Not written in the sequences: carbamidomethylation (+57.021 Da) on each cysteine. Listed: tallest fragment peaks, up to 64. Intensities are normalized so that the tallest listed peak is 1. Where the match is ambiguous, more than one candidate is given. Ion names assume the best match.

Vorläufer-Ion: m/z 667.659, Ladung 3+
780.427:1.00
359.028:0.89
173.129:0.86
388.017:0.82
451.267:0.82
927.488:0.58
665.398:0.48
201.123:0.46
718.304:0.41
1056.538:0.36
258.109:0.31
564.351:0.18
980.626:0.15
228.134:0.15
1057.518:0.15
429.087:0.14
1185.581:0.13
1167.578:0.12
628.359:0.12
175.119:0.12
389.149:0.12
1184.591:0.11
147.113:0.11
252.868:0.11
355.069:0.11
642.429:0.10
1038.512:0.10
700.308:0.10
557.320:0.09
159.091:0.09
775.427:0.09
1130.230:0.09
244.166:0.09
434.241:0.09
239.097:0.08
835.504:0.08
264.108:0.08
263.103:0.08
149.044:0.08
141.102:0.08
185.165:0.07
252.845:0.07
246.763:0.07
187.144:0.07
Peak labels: y6 780.427 | a2 173.129 | y3 451.267 | y7 927.488 | y5 665.398 | b2 201.123 | b6 718.304 | y8 1056.538 | int EQ 258.109 | y4 564.351 | int VQ 228.134 | y9-NH3 1167.578 | y1 175.119 | int MEQ 389.149 | y9 1184.591 | y3-NH3 434.241 | int FD 263.103
Interpretation: SLMEQEVQEFDTIYLR - 99%
Modified residues: none
Calculated monoisotopic mass: 1999.9561 Da
Share of listed intensity explained: 60%
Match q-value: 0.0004
Source protein: FERM domain-containing protein (NEMVEDRAFT_v1g212713, A7SIB3)
Position in protein: 225-240
Measured neutral mass: 1999.955 Da

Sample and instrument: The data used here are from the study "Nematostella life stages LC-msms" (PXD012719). This sample is of Nematostella vectensis origin. Proteins were subjected to digestion with trypsin. Spectra from Q Exactive. Fragment m/z values are singly charged equivalents where a charge could be assigned, and as recorded otherwise.